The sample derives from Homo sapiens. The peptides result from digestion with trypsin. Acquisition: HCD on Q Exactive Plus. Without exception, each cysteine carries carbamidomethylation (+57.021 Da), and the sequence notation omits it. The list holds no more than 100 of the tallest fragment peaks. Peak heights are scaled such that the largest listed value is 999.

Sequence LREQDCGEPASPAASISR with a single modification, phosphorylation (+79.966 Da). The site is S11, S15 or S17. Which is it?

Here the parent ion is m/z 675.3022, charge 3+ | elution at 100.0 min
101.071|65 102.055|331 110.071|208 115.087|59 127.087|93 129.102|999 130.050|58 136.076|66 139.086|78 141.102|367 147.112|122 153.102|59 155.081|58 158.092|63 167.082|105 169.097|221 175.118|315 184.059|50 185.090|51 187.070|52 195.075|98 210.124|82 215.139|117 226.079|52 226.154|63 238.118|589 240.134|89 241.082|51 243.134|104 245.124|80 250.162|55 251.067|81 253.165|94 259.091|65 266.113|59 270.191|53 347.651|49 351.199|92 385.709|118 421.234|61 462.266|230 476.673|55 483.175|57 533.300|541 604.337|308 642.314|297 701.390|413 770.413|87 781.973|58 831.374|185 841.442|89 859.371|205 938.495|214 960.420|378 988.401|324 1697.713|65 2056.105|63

Site: S11. Peptide: LREQDCGEPAS[Phospho]PAASISR. Agreement with y5 at 533.300, y6 at 604.337 and y7 at 701.390 is found for S11 but not for S15. Judged by y5 at 533.300, y6 at 604.337 and y7 at 701.390, the fit is to S11 and not to S17.

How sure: 99%
Identified fragments:
- imm Q, 101.071
- imm E, 102.055
- b2-NH3^2, 127.087
- internal-PA-CO, 141.102
- y1-NH3, 158.092
- internal-PA, 169.097
- y1, 175.118
- internal-GE, 187.070
- internal-PAA, 240.134
- y2-NH3, 245.124
- b2-NH3, 253.165
- b2, 270.191
- y7^2, 351.199
- y8-H3PO4^2, 385.709
- y4, 462.266
- y5, 533.300
- y6, 604.337
- b5, 642.314
- y7, 701.390
- y8-H3PO4, 770.413
- a7, 831.374
- y9-H3PO4, 841.442
- b7, 859.371
- y10-H3PO4, 938.495
- a8, 960.420
- b8, 988.401